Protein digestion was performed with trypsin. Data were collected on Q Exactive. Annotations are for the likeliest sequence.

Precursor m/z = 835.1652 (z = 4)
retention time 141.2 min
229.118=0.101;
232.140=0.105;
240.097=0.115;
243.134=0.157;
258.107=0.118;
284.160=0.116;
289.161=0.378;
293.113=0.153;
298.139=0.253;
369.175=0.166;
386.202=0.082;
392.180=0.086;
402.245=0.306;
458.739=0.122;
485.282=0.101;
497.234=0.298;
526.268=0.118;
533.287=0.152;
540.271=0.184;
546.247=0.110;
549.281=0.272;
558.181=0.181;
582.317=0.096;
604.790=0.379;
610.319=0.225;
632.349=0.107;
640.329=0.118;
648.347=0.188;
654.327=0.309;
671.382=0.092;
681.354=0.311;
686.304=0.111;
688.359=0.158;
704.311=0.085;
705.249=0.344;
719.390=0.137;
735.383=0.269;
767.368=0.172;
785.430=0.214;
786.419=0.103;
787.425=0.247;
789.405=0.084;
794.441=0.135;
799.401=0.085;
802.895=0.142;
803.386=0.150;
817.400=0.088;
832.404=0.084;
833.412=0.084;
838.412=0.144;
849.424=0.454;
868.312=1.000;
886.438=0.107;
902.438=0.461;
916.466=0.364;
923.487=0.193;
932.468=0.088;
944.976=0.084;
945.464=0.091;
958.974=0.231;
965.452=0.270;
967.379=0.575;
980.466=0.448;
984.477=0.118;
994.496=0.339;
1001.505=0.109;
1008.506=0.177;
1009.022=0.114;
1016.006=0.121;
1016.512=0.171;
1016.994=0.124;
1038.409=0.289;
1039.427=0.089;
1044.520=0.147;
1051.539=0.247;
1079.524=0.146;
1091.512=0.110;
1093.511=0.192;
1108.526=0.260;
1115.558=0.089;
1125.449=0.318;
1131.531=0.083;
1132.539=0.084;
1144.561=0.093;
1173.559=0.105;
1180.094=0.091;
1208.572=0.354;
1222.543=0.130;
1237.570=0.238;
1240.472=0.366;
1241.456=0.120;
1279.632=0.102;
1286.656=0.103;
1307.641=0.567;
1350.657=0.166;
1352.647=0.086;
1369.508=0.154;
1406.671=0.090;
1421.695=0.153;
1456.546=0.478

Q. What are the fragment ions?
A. 232.140 is y2 +GR; 289.161 is y3 +G; 402.245 is y4 +L; 549.281 is y5 +M[+15.9949]; 648.347 is y6 +V; 735.383 is y7 +S; 849.424 is y8 +N; 980.466 is y9 +M; 1108.526 is y10 +Q; 1237.570 is y11 +E; 1350.657 is y12 +L; 1421.695 is y13 +A; 1016.006 is y19²⁺; 688.359 is b6; 787.425 is b7 +V; 916.466 is b8 +E; 458.739 is b8²⁺; 1079.524 is b9 +Y; 540.271 is b9²⁺; 1208.572 is b10 +E; 604.790 is b10²⁺; 1307.641 is b11 +V; 654.327 is b11²⁺; 767.368 is b13²⁺ +PE; 802.895 is b14²⁺ +A; 838.412 is b15²⁺ +A; 902.438 is b16²⁺ +Q; 958.974 is b17²⁺ +L; 994.496 is b18²⁺ +A; 1115.558 is b20²⁺ +LE; 485.282 is y5-CH4SO; 671.382 is y7-CH4SO; 785.430 is y8-CH4SO; 832.404 is y8-NH3; 1044.520 is y10-CH4SO; 1091.512 is y10-NH3; 546.247 is y10-NH3²⁺; 1286.656 is y12-CH4SO; 1051.539 is a9; 229.118 is VE internal; 240.097 is EQ-H2O internal; 243.134 is LE internal; 258.107 is EQ internal; 293.113 is EY internal; 298.139 is PEA internal; 369.175 is PEAA internal; 392.180 is VEY internal; 497.234 is PEAAQ internal; 610.319 is PEAAQL internal; 833.412 is y8-NH3 13C; 1016.512 is y19²⁺ 13C

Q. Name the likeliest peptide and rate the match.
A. HKGFAFVEYEVPEAAQLALEQMNSVM[+15.9949]LGGR, probability 0.99

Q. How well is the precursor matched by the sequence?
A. +1.4 ppm, based on a calculated m/z of 835.1641.

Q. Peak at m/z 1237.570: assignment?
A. The ion observed at m/z 1237.570 is y11. It represents the last 11 residues (EQMNSVMLGGR), charge 1+.